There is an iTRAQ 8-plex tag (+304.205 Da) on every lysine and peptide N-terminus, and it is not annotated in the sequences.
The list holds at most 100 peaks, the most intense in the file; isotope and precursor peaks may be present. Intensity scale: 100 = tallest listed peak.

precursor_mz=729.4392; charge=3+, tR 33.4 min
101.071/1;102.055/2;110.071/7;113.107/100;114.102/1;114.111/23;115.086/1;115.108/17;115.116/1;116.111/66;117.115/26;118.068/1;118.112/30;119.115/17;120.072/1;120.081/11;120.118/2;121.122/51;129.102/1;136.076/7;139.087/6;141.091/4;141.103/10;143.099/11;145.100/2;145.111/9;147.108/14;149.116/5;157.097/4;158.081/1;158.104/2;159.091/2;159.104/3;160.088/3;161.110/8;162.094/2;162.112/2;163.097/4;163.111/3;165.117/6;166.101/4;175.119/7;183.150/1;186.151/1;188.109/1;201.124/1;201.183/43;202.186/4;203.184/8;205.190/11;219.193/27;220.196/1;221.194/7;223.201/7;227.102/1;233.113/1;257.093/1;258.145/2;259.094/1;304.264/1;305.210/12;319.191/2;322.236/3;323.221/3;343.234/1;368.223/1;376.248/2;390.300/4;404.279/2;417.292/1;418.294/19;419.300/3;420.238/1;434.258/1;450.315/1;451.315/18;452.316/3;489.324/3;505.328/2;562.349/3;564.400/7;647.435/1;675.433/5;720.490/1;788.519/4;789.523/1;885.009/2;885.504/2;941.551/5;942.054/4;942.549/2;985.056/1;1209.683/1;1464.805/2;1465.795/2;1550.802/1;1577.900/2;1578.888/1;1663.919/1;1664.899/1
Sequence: ISGLIYEETRGVLK, high, 99%
Modifications: only the fixed ones; Molecular formula: C85[13C]14H168N24[15N]2O28; Calculated mass: 2185.2932 Da; Mass error: +1.2 ppm; Share of listed intensity explained: 60%; Observed mass: 2185.296 Da; Residues whose order the peaks leave open: Y6-E8, T9-R10, G11-V12
Explained peaks: 102.055 [imm(E)]; 113.107 [tag reporter]; 114.102 [tag reporter]; 114.111 [tag reporter]; 115.108 [tag reporter]; 115.116 [tag reporter]; 116.111 [tag reporter]; 117.115 [tag reporter]; 118.112 [tag reporter]; 119.115 [tag reporter]; 120.118 [tag reporter]; 121.122 [tag reporter]; 136.076 [imm(Y)]; 258.145 [SGL internal]; 305.210 [tag ion]; 390.300 [a1]; 418.294 [b1]; 419.300 [b1 iso1]; 451.315 [y1]; 452.316 [y1 iso1]; 489.324 [y6++]; 505.328 [b2]; 562.349 [b3]; 564.400 [y2]; 647.435 [a4]; 675.433 [b4]; 720.490 [y4]; 788.519 [b5]; 789.523 [b5 iso1]; 885.009 [y13++]; 885.504 [y13++ iso1]; 1209.683 [b8]

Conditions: Organism: Acanthochromis polyacanthus. Protease used: trypsin. What were the spectra measured on? Q Exactive HF.